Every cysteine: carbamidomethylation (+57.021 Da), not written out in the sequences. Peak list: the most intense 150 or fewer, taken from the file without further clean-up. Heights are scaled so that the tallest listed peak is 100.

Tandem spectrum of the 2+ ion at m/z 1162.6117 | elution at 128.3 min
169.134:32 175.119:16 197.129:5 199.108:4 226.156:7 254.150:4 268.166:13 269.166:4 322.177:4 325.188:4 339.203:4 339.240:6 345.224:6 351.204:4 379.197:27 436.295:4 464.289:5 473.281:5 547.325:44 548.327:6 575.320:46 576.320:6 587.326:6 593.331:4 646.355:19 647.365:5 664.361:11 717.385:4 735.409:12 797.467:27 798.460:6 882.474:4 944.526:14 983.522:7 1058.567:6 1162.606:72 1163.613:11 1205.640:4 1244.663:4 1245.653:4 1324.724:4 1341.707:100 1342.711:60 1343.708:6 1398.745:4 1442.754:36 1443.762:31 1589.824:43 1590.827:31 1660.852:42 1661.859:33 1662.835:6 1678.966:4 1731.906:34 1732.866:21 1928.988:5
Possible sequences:
1. EPLGPVAAFTPWNFPINQAVR: 99%
Modifications: none | Elemental formula: C110H162N28O28 | Theoretical neutral mass: 2323.2113 Da | Bonds covered: 13 of 20 | Protein: Succinate semialdehyde dehydrogenase (Pden_4416, A1BAD6) | Protein positions: 140-160 | Species: Paracoccus denitrificans | Precursor neutral mass: 2323.209 Da | Stretches of unproven order: E1-V6, P15-I16, A19-V20
Peak annotations: y1 = 175.119; y3 = 345.224; y4 = 473.281; y5 = 587.326; y7 = 797.467; y8 = 944.526; y9 = 1058.567; y10 = 1244.663; y11 = 1341.707; y12 = 1442.754; y13 = 1589.824; y14 = 1660.852; y15 = 1731.906; b6 = 593.331; b7 = 664.361; b8 = 735.409; b9 = 882.474; b10 = 983.522; b3-H2O = 322.177; b4-H2O = 379.197; b6-H2O = 575.320; b7-H2O = 646.355; b8-H2O = 717.385; a2 = 199.108; internal PV-CO = 169.134; internal PV = 197.129; internal GPV = 254.150; internal PLG = 268.166; internal PIN = 325.188; internal PVAA = 339.203; internal PLGPV = 464.289; b6-H2O isotope = 576.320; y11 isotope = 1342.711; y11 2nd isotope = 1343.708; y12 isotope = 1443.762; y13 isotope = 1590.827; y14 isotope = 1661.859

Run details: Derived from Paracoccus denitrificans PD1222. Experimental condition: strain: PD1222; material: cells; time: mid-exponential phase; extract: SDS lysate, tryptic peptides (SP3). Enzyme: trypsin. The peptides were measured on Q Exactive.